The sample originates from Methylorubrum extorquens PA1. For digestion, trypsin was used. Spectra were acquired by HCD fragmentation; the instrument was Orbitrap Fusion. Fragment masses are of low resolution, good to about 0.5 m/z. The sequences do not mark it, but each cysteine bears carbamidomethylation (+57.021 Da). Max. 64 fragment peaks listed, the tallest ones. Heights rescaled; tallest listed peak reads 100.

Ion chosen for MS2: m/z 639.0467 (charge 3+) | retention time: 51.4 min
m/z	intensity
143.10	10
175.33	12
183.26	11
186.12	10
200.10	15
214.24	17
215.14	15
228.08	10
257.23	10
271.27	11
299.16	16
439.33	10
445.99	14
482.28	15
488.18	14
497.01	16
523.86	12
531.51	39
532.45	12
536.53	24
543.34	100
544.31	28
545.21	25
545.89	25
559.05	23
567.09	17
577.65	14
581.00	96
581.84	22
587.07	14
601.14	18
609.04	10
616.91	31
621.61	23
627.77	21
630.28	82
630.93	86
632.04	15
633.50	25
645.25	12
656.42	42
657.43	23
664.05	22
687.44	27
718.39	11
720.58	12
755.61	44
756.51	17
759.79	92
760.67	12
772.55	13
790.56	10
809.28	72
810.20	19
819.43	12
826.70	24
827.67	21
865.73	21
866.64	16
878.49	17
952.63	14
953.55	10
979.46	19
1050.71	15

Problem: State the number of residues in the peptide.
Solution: Length: 19 residues.

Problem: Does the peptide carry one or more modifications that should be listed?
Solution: No, none.

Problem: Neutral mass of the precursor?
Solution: 1914.118 Da; that is (m/z − 1.00728) times 3.

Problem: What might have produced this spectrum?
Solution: GGALVTRPLSHAVLPGITR [99%]

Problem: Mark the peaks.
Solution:
543.34  y5
581.00  b12^2
759.79  y14^2
630.28  b13^2
809.28  y15^2
755.61  y7
656.42  y6
544.31  y5 M+1
633.50  parent-H2O^3
536.53  b11-H2O^2
826.70  y8
657.43  y6 M+1
865.73  b9 or y16^2
756.51  y7 M+1
299.16  b4
1050.71  y10
952.63  b10
175.33  y1
953.55  b10 M+1
186.12  b3